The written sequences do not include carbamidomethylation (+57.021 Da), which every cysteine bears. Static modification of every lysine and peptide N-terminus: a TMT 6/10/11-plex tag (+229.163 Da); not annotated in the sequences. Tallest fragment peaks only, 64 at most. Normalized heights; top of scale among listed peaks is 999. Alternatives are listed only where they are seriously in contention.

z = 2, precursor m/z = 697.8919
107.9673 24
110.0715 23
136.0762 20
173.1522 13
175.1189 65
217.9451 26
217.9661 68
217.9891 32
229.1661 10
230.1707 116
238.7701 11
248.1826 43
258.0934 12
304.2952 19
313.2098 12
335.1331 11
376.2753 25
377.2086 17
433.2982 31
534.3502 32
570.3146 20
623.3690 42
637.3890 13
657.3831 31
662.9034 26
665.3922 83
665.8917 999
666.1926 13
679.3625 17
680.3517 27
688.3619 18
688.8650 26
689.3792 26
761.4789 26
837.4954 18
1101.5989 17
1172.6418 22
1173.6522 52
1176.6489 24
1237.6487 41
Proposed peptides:
#1 M[Oxidation]QENITGK, probable, 90%
Mass error: +3.7 ppm; Cleavages seen: 5 of 7; Precursor neutral mass: 1393.769 Da; Order not shown by the fragments: Q2-E3, N4-I5
Interpreted peaks: 230.17 is cleaved tag, 376.28 is y1, 377.21 is b1, 433.30 is y2, 534.35 is y3, 570.31 is b3-CH4SO, 665.89 is precursor-CH4SO++, 689.38 is precursor-NH3++, 761.48 is y5

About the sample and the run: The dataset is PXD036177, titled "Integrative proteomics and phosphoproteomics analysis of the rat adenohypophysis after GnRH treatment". The sample material stems from Rattus norvegicus. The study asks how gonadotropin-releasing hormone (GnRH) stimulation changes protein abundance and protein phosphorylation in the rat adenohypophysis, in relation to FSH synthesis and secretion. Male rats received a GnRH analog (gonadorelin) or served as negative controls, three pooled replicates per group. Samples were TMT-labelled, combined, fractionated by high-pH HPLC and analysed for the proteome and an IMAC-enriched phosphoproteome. Experimental condition: material: adenohypophysis; multiplexed conditions: negative control and GnRH (gonadorelin) treated. Protease: trypsin. Data were collected with HCD fragmentation on Q Exactive HF.